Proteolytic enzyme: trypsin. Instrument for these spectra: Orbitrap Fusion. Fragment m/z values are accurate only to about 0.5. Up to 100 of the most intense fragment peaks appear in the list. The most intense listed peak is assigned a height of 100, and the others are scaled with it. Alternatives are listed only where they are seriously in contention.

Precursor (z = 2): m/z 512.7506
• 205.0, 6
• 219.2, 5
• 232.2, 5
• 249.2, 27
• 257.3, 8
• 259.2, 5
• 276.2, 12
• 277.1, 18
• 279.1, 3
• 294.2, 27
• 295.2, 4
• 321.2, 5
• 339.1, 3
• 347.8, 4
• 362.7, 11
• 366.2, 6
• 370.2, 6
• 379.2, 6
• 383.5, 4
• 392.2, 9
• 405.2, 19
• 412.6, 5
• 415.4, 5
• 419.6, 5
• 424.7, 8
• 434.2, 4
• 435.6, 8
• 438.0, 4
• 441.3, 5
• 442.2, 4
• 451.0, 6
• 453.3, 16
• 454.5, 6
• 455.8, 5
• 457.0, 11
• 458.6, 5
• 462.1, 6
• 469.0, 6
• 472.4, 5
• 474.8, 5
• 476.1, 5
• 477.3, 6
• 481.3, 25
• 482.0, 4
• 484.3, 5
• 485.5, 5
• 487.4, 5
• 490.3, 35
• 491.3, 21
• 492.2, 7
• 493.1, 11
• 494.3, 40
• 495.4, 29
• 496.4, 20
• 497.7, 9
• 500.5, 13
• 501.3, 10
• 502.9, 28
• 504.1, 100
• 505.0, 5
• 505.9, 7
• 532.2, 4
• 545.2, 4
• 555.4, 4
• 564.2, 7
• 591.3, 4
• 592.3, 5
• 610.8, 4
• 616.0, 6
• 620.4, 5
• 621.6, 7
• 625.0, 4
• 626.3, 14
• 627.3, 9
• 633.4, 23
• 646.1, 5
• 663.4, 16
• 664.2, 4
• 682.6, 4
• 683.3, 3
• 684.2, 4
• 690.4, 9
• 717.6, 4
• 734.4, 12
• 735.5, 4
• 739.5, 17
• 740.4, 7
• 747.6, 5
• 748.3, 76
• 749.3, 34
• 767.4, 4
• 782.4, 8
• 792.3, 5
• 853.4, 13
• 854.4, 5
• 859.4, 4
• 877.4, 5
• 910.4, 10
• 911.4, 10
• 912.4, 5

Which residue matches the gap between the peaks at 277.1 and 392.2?
gap=115.1; residue=aspartate (D); residue mass=115.0

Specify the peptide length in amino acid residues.
A total of 8 residues.

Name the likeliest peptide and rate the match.
LYDEVETR (confident)

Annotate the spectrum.
a2+ at 249.2 | y2+ at 276.2 | b2+ at 277.1 | b3+ at 392.2 | y3+ at 405.2 | b5+ at 620.4 | y5+ at 633.4 | y6+ at 748.3

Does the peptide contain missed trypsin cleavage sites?
It has none.

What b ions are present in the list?
b2, b3 and b5.

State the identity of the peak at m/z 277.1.
At m/z 277.1: b2+, corresponding to the first 2 residues (LY), charge 1+.

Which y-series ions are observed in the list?
y2, y3, y5 and y6.